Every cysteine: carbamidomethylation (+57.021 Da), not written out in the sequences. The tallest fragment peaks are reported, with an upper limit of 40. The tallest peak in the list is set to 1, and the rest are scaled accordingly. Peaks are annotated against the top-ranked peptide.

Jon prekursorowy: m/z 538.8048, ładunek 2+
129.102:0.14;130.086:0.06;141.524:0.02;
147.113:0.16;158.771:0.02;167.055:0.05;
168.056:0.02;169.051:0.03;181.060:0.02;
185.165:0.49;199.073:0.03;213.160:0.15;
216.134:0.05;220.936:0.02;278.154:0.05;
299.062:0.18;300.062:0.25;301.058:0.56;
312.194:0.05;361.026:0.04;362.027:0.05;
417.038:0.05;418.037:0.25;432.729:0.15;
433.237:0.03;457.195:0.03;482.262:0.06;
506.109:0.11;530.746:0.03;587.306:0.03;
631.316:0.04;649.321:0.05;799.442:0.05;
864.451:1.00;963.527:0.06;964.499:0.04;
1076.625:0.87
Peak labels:
mz,ion
147.11,y1
278.15,y2
649.32,y5
864.45,y7
432.73,y7++
963.53,y8
482.26,y8++
213.16,b2
129.10,y1-H2O
130.09,y1-NH3
631.32,y5-H2O
185.17,a2
216.13,internal SK
Candidates, best first:
* LVSKEELMK - tentative
* LVSKEEIMK - tentative
Precursor neutral mass: 1075.595 Da

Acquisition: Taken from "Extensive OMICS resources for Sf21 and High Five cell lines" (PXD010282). The study's record names Spodoptera frugiperda and Trichoplusia ni. Conditions of this sample: strain: High Five; material: cells; extract: tryptic peptides, high pH reversed-phase prefractionated; method: MaxQuant Andromeda peak list, HCD FTMS. The peptides come from proteins digested with trypsin. Where isotope peaks gave a fragment's charge, it was converted to its singly charged m/z.